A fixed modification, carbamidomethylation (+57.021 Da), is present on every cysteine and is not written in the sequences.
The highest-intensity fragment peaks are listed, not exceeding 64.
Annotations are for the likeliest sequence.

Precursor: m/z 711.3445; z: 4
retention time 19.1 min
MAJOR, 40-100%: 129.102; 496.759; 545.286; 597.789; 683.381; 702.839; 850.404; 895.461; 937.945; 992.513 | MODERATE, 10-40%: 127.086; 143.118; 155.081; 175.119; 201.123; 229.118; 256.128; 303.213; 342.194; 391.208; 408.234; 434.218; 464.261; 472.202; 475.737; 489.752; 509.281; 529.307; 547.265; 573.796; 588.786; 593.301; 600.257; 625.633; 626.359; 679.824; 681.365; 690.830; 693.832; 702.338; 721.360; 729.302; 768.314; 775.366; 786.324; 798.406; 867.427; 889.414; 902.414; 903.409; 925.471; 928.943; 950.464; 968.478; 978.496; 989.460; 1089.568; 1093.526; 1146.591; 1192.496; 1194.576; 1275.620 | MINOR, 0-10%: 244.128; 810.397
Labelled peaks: {"175.119": "y1", "303.213": "y2", "529.307": "y4", "626.359": "y5", "683.381": "y6", "342.194": "y6 2+", "798.406": "y7", "895.461": "y8", "992.513": "y9", "496.759": "y9 2+", "1089.568": "y10", "545.286": "y10 2+", "1146.591": "y11", "573.796": "y11 2+", "1275.620": "y12", "889.414": "y17 2+", "937.945": "y18 2+", "625.633": "y18 3+", "408.234": "b3", "509.281": "b4", "681.365": "b6", "867.427": "b8", "434.218": "b8 2+", "968.478": "b9", "693.832": "y13-NH3 2+", "928.943": "y18-H2O 2+", "391.208": "b3-NH3", "593.301": "b5-NH3", "850.404": "b8-NH3", "950.464": "b9-H2O", "475.737": "b9-H2O 2+", "775.366": "b15-H2O 2+", "127.086": "internal-PG-CO", "155.081": "internal-PG", "201.123": "internal-VT", "256.128": "internal-GTP", "472.202": "internal-PGTTD", "600.257": "internal-PGTTDQ"}
Proposed sequence: [+43.0058]-KHVTTAEGTPGTTDQEGPPPDGPPEKR
Chance of being right: 0.99
Modifications: carbamylation on the N-terminus
Share of listed intensity explained: 66%
Bond coverage: 17 of 26
Protein: AT-rich interactive domain-containing protein 1A (ARID1A, O14497)
Precursor neutral mass: 2841.349 Da

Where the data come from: The sample under study is from Homo sapiens. Sample details: clinical group: histologically normal; time: fetal; material: testis; extract: basic reversed-phase peptide fractionation; method: basic reversed-phase fractionation, LTQ Orbitrap Elite; fraction: 02. The peptides come from proteins digested with trypsin. Fragment ions were generated by HCD.